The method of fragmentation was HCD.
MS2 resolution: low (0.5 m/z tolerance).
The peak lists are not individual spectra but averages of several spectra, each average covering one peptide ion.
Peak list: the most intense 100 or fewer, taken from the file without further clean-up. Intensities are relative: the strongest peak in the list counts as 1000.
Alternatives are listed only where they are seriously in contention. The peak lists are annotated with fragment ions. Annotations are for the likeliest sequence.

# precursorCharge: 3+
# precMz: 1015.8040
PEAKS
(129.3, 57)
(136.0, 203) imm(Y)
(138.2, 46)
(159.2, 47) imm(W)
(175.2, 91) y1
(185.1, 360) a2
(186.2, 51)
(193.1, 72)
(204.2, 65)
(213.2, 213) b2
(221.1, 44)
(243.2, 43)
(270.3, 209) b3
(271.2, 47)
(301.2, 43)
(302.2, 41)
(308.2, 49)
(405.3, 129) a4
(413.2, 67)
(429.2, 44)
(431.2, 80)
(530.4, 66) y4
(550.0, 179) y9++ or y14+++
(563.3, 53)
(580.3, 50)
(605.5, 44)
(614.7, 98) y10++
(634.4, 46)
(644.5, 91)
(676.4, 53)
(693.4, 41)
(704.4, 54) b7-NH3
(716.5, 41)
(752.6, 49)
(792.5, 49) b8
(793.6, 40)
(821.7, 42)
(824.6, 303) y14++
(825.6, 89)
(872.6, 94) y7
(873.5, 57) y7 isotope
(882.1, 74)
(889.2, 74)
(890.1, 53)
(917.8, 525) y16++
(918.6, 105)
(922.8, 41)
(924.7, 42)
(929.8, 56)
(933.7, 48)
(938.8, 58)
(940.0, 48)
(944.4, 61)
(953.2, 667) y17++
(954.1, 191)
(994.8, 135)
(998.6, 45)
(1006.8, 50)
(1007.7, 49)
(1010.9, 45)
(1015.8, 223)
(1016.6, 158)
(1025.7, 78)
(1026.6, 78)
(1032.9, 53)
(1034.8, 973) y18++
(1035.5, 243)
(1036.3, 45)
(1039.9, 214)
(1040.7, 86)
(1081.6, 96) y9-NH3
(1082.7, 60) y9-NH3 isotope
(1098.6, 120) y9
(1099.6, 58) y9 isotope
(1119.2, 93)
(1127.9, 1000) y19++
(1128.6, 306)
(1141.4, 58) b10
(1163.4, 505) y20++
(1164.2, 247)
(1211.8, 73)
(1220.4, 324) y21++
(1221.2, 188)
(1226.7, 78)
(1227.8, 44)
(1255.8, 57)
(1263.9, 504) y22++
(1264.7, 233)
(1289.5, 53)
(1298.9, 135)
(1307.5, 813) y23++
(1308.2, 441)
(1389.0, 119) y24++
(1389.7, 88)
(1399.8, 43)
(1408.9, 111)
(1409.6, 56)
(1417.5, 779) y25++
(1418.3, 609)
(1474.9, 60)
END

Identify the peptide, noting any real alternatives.
VLGYSSNAWYAGEGSFEEPEGRENLQR
Confidence in the match: 0.99
Other contenders: nothing close

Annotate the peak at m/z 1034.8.
At m/z 1034.8: y18++, corresponding to the last 18 residues (YAGEGSFEEPEGRENLQR), charge 2+.

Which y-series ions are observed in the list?
y1, y4, y7, y9, y10, y14, y16, y17, y18, y19, y20, y21, y22, y23, y24 and y25.